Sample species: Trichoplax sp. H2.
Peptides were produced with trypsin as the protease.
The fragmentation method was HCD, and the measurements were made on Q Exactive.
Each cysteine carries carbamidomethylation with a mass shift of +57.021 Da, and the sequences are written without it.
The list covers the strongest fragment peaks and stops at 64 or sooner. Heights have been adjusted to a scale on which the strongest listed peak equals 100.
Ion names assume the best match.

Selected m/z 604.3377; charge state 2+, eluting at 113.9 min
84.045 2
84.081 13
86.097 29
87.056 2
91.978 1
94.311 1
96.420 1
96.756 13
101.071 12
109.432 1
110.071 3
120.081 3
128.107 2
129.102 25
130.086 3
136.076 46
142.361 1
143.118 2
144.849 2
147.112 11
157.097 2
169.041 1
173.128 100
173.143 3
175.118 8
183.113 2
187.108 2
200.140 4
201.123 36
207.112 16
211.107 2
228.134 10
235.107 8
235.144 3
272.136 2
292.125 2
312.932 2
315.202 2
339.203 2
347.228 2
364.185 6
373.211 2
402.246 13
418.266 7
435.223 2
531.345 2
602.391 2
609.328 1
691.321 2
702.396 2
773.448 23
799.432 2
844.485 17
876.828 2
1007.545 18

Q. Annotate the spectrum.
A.
84.081  imm K-NH3
86.097  imm L/I
87.056  imm N
129.102  y1-H2O
130.086  y1-NH3
136.076  imm Y
147.112  y1
173.128  a2
183.113  b2-H2O
201.123  b2
207.112  int YA-CO
235.107  int YA
347.228  y3
364.185  b3
418.266  y4
435.223  b4
531.345  y5
602.391  y6
773.448  y8
844.485  y9
1007.545  y10

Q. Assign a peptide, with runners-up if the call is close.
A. TVYAGNAIATVK
Estimated probability: 99%

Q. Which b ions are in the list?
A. b2, b3 and b4.

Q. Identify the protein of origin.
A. Electron transfer flavoprotein subunit alpha (TRIADDRAFT_63743, B3RRS3, Trichoplax adhaerens), residues 154 to 165.

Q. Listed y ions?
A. y1, y3, y4, y5, y6, y8, y9 and y10.